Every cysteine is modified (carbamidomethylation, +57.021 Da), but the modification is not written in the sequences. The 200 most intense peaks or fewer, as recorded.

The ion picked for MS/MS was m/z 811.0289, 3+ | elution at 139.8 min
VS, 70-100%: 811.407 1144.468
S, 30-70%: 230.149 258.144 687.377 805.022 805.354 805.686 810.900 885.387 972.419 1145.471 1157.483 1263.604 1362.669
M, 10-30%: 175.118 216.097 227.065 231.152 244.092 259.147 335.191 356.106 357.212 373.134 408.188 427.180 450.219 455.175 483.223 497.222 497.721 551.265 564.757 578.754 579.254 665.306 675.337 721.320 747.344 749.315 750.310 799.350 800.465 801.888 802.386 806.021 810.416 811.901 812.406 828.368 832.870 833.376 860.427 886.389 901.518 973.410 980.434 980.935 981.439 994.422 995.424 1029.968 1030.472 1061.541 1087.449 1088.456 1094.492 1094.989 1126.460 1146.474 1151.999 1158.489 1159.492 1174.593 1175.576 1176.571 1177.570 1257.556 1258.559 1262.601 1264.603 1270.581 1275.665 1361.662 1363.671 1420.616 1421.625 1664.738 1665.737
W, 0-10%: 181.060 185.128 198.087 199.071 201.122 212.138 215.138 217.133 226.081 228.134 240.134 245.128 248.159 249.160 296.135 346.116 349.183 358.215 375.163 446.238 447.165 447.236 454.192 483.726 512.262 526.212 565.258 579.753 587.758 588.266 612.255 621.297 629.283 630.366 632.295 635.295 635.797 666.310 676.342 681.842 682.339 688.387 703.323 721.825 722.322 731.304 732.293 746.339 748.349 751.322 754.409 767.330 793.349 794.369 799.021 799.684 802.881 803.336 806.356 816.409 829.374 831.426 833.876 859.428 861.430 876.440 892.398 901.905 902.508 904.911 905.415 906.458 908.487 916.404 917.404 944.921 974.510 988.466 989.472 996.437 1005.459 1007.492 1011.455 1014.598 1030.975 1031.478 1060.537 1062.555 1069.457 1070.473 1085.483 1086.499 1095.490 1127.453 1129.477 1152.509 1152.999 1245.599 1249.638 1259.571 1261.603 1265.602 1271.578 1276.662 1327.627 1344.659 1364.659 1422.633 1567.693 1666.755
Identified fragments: {"248.159": "y2 +TK", "335.191": "y3 +S", "450.219": "y4 +D", "551.265": "y5 +T", "665.306": "y6 +N", "828.368": "y7 +Y", "885.387": "y8 +G", "972.419": "y9 +S", "1087.449": "y10 +D", "1144.468": "y11 +G", "1257.556": "y12 +I", "629.283": "y12^2", "1420.616": "y13 +Y", "1567.693": "y14 +F", "1664.738": "y15 +P", "832.870": "y15^2", "944.921": "y17^2 +SH", "980.434": "y18^2 +A", "1029.968": "y19^2 +V", "1094.492": "y20^2 +E", "1151.999": "y21^2 +D", "244.092": "b2 +QD", "373.134": "b3 +E", "767.330": "b7", "1011.455": "b9 +PF", "587.758": "b10^2 +Y", "230.149": "y2-H2O", "1126.460": "y11-H2O", "892.398": "y16-H2O^2", "1085.483": "y20-H2O^2", "226.081": "b2-H2O", "227.065": "b2-NH3", "356.106": "b3-NH3", "454.192": "b4-H2O", "455.175": "b4-NH3", "526.212": "b5-NH3", "612.255": "b6-H2O", "749.315": "b7-H2O", "375.163": "b7-H2O^2", "994.422": "b9-NH3", "497.222": "b9-H2O^2", "1157.483": "b10-NH3", "578.754": "b10-H2O^2", "635.295": "b11-H2O^2", "721.320": "b13-H2O^2", "793.349": "b15-H2O^2", "216.097": "a2", "805.022": "parent-H2O^3", "217.133": "PF-CO internal", "240.134": "VAS-H2O internal", "245.128": "PF internal", "258.144": "VAS internal", "296.135": "ASH internal", "408.188": "PFY internal", "231.152": "y2-H2O iso1", "259.147": "VAS internal iso1", "497.721": "b9-H2O^2 iso1", "579.254": "b10-H2O^2 iso1", "579.753": "b10-H2O^2 iso2", "635.797": "b11-H2O^2 iso1", "666.310": "y6 iso1", "721.825": "b13-H2O^2 iso1", "805.354": "parent-H2O^3 iso1", "805.686": "parent-H2O^3 iso2", "806.021": "parent-H2O^3 iso3", "829.374": "y7 iso1", "833.376": "y15^2 iso1", "833.876": "y15^2 iso2", "886.389": "y8 iso1", "980.935": "y18^2 iso1", "981.439": "y18^2 iso2", "995.424": "b9-NH3 iso1", "1030.472": "y19^2 iso1", "1030.975": "y19^2 iso2", "1031.478": "y19^2 iso3", "1088.456": "y10 iso1", "1094.989": "y20^2 iso1", "1095.490": "y20^2 iso2", "1145.471": "y11 iso1", "1146.474": "y11 iso2", "1152.509": "y21^2 iso1", "1158.489": "b10-NH3 iso1", "1159.492": "b10-NH3 iso2", "1258.559": "y12 iso1", "1259.571": "y12 iso2", "1421.625": "y13 iso1", "1422.633": "y13 iso2", "1665.737": "y15 iso1"}
Possible sequences:
1. QDEVASHPFYIGDSGYNTDSTK, 99%
Molecular formula: C105H151N27O40; Calculated mass: 2430.0612 Da; Precursor error: +1.5 ppm; Cleavages seen: 19 of 21; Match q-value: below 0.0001; Neutral mass: 2430.065 Da

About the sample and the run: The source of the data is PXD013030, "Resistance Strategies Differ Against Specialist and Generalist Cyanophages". Sample conditions: organism: Synechococcus; treatment: cyanophage infection. The proteins underwent trypsin digestion. Measured on Q Exactive (HCD).